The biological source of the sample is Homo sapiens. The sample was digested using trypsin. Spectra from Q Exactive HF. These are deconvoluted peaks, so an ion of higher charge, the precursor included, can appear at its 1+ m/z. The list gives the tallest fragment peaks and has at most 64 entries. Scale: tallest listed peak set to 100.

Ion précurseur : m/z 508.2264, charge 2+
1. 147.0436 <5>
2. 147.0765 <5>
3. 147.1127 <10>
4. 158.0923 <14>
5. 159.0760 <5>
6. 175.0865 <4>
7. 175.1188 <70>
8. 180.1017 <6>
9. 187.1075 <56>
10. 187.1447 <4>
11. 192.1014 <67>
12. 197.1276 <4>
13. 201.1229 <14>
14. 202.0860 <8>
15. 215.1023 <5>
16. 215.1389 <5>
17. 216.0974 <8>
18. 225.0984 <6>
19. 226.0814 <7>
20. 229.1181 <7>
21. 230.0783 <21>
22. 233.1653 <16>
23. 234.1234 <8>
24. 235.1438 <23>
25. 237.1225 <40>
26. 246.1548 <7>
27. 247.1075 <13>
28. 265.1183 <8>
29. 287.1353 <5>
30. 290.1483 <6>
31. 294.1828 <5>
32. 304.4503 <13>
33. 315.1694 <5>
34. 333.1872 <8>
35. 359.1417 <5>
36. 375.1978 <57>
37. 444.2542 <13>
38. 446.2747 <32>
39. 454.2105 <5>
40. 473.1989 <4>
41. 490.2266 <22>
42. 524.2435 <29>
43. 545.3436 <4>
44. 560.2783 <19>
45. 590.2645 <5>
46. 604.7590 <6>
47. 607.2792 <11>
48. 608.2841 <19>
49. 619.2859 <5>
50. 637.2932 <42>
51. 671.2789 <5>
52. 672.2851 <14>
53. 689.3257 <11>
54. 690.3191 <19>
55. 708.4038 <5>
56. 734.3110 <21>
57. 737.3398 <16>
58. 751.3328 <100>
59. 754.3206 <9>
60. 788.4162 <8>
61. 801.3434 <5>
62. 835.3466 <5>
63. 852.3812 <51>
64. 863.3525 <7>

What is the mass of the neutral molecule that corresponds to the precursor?
In daltons, 1014.438, from (m/z − 1.00728) × 2.

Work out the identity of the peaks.
175.12 -> y1; 375.20 -> y3; 490.23 -> y4; 637.29 -> y5; 751.33 -> y6; 852.38 -> y7; 265.12 -> b2; 158.09 -> y1-17; 287.14 -> y2-17; 473.20 -> y4-17; 619.29 -> y5-18; 734.31 -> y6-17; 247.11 -> b2-18; 237.12 -> a2; 216.10 -> int(TN)

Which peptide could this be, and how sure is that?
YTNFDAER (firm)